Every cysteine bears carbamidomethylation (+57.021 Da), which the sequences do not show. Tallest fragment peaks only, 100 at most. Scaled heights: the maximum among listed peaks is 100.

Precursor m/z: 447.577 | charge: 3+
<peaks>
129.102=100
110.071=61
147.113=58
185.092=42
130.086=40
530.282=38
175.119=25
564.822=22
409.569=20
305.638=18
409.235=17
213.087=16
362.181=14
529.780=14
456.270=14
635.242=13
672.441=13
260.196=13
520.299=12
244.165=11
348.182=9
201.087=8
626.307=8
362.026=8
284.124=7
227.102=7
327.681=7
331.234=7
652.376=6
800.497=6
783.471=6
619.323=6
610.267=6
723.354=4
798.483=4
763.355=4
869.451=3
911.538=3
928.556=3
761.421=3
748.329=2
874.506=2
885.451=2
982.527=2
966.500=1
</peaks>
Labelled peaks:
m/z 129.102: y1-H2O
m/z 130.086: y1-NH3
m/z 147.113: y1
m/z 185.092: a2
m/z 213.087: b2
m/z 244.165: y5^2+
m/z 260.196: y2
m/z 284.124: b3
m/z 331.234: y3
m/z 409.235: y12^3+
m/z 409.569: y12^3+ M+1
m/z 456.270: y9-NH3^2+
m/z 520.299: y10-H2O^2+
m/z 564.822: y11^2+
m/z 672.441: y7
m/z 783.471: y8-NH3
m/z 800.497: y8
m/z 911.538: y9-NH3
m/z 928.556: y9
Best hit: DPAEQQGKGVALK
Confidence in the match: 99%
PTMs: none | Elemental formula: C57H97N17O20 | Share of listed intensity explained: 60% | Bonds covered: 10 of 12 | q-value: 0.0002

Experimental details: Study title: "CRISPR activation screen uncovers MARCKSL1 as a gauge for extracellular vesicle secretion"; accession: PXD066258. Organism(s): Homo sapiens. Digestion protease: trypsin. Fragmentation type: HCD.